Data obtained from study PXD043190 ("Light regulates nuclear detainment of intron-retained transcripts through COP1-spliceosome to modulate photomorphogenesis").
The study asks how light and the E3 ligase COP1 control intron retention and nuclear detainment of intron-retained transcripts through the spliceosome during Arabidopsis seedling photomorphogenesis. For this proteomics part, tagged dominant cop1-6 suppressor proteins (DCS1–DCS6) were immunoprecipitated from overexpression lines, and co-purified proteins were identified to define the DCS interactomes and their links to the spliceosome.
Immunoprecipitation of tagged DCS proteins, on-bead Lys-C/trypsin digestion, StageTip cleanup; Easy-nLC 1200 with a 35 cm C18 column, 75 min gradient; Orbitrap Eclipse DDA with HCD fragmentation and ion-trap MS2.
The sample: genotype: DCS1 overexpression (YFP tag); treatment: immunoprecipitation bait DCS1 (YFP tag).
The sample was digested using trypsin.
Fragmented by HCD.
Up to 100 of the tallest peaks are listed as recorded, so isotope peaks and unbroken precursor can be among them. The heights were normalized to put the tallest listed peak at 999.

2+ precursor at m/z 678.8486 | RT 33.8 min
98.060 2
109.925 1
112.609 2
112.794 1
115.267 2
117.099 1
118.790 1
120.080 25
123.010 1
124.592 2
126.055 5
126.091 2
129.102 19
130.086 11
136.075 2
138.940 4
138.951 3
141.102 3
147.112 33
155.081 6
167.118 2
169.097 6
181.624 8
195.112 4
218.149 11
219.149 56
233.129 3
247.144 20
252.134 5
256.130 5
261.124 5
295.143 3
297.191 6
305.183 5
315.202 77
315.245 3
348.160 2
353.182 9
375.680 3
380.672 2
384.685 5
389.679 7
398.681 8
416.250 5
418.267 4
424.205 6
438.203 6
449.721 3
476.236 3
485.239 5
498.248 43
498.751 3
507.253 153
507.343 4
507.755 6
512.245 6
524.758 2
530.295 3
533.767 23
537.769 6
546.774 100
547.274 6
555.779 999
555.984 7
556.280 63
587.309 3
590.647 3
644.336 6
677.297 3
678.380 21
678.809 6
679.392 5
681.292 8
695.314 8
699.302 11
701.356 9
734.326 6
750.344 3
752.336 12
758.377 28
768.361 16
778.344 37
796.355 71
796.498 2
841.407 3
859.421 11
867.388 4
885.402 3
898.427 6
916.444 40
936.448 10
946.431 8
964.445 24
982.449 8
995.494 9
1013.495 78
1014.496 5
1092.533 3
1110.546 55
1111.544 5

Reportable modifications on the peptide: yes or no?
None.

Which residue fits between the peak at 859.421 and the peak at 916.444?
Difference 57.023, in line with glycine (G) (residue mass 57.021).

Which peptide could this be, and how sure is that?
FVPPGTGGGGGGTPAK
Estimated probability: 99%

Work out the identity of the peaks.
y1 at 147.112; y2 at 218.149; y3 at 315.202; y4 at 416.250; y6 at 530.295; y7 at 587.309; y8 at 644.336; y9 at 701.356; y10 at 758.377; y11 at 859.421; y12 at 916.444; y13 at 1013.495; y13++ at 507.253; y14 at 1110.546; y14++ at 555.779; b2 at 247.144; y1-H2O at 129.102; y1-NH3 at 130.086; y3-H2O at 297.191; y11-H2O at 841.407; y12-H2O at 898.427; y12-H2O++ at 449.721; y13-H2O at 995.494; y13-H2O++ at 498.248; y14-H2O at 1092.533; y14-H2O++ at 546.774; a2 at 219.149; int. PA-CO at 141.102; int. PG at 155.081; int. PP-CO at 167.118; int. PA at 169.097; int. PP at 195.112; int. PPG at 252.134; int. PGT at 256.130; int. PPGT at 353.182; imm F at 120.080; y13-H2O++ 13C at 498.751; y13++ 13C at 507.755; y14-H2O++ 13C at 547.274; y14++ 13C at 556.280; y13 13C at 1014.496; y14 13C at 1111.544

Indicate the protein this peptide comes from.
Cytochrome b6-f complex iron-sulfur subunit, chloroplastic (petC, Q9ZR03), residues 91 to 106; it is shared, with other genes numbering 1.

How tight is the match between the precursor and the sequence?
Compared with the calculated m/z (678.8490), the error amounts to -0.5 ppm.

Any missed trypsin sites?
There are none.